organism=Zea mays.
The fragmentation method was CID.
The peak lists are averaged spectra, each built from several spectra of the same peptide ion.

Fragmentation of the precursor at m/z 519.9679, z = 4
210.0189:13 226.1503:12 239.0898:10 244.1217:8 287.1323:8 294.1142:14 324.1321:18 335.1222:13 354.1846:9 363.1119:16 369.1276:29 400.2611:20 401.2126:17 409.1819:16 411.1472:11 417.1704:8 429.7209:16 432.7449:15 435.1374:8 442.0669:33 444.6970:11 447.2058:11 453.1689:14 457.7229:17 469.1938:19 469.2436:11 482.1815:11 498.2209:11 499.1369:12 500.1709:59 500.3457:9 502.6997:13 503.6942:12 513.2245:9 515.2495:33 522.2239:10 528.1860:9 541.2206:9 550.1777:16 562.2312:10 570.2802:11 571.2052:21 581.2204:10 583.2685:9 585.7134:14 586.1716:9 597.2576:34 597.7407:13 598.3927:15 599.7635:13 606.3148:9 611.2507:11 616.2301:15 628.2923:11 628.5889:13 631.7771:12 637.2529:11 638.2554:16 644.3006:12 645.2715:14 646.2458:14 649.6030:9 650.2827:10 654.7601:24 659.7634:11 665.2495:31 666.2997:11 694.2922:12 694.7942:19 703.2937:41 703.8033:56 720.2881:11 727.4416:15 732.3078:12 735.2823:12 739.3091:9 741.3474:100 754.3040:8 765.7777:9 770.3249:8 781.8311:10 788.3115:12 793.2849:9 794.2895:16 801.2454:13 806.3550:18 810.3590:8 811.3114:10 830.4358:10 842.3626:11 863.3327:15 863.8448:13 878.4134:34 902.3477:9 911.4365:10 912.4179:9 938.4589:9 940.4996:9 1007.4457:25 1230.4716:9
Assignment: MC[Carbamidomethyl]AHATPN[Deamidated]GEEHPENPER (99%)
PTMs: carbamidomethylation on C2 and deamidation on N8; Monoisotopic mass: 2075.8425 Da; Explained intensity: 42%; Backbone bonds with an ion: 12 of 17; Order not shown by the fragments: M1-A3, G9-E10, P16-R18
Fragment annotation: 287.1323 y2-NH3 | 335.1222 a3 | 363.1119 b3 | 369.1276 internal C[Carbamidomethyl]AH | 401.2126 y3 | 453.1689 internal GEEH | 469.1938 y12^3 | 498.2209 y4-NH3 | 500.1709 b4 | 515.2495 y4 | 528.1860 internal PN[Deamidated]GEE | 571.2052 b5 | 597.2576 y10^2 | 644.3006 y5 | 646.2458 y11-NH3^2 | 654.7601 y11^2 | 665.2495 internal PN[Deamidated]GEEH | 694.2922 y12-H2O^2 | 694.7942 y12-NH3^2 | 703.2937 y12^2 | 703.8033 y12^2 iso1 | 741.3474 y6 | 878.4134 y7 | 1007.4457 y8